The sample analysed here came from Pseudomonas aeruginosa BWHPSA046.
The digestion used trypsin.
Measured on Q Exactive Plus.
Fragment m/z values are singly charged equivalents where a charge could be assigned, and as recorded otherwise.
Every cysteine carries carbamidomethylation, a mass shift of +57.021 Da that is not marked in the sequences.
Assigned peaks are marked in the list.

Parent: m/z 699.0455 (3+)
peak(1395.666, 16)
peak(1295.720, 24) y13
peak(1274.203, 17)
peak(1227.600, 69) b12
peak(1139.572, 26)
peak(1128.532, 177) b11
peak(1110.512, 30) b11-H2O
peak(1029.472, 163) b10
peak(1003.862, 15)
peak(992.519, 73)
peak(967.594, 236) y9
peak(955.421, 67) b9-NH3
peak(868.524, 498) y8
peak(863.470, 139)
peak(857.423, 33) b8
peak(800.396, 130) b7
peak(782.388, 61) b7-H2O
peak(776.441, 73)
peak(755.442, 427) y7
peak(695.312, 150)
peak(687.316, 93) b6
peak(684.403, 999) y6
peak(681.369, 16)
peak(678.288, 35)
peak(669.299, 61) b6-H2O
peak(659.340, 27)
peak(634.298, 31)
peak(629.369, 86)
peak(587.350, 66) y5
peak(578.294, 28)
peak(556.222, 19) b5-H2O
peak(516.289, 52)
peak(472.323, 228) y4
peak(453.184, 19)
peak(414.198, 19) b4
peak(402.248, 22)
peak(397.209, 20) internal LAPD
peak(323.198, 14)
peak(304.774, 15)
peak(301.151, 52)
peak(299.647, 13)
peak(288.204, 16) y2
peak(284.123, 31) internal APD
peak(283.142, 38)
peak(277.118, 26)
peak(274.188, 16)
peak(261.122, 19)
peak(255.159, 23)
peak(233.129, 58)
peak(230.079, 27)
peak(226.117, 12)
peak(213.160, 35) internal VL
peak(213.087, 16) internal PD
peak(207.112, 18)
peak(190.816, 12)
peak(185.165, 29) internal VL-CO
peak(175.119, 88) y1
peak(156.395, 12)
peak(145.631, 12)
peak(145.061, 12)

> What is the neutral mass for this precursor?
Neutral mass: 2094.115 Da; formula: (m/z − 1.00728) × 3.

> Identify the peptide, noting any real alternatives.
1. EGVQCLIGN[Deamidated]GVVLAPDALLR (confidence 0.95)